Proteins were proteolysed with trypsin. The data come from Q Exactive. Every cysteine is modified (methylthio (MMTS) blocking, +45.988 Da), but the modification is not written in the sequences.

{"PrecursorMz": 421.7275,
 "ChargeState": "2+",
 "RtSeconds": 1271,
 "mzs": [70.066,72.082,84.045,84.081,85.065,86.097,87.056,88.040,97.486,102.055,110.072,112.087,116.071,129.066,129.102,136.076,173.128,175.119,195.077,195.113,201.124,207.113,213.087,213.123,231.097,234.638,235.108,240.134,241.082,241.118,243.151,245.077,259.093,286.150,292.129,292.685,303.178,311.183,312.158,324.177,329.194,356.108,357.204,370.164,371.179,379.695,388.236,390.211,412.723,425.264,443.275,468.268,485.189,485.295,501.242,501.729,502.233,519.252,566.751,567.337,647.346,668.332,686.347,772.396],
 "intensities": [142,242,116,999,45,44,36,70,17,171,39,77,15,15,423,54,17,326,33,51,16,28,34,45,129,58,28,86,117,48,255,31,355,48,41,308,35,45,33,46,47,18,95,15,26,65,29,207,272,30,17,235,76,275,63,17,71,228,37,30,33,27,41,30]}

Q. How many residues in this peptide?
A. The peptide is 7 residues long.

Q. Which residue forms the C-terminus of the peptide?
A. Residue: arginine (R).

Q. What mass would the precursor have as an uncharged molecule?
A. The calculation (m/z − 1.00728) × 2 returns 841.440 Da.

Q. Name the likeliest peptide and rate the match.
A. EEVPGRR (prob. 99%)

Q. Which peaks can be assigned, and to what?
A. 70.07 -> imm. P, 72.08 -> imm. V, 84.05 -> imm. E-H2O, 102.06 -> a1, 112.09 -> imm. R-NH3, 175.12 -> y1, 231.10 -> a2, 234.64 -> y4-NH3^2, 241.08 -> b2-H2O, 243.15 -> y4^2, 259.09 -> b2, 292.69 -> y5^2, 311.18 -> internal-PGR, 357.20 -> y6^2, 412.72 -> parent-H2O^2, 468.27 -> y4-NH3, 485.30 -> y4, 567.34 -> y5-NH3, 668.33 -> b6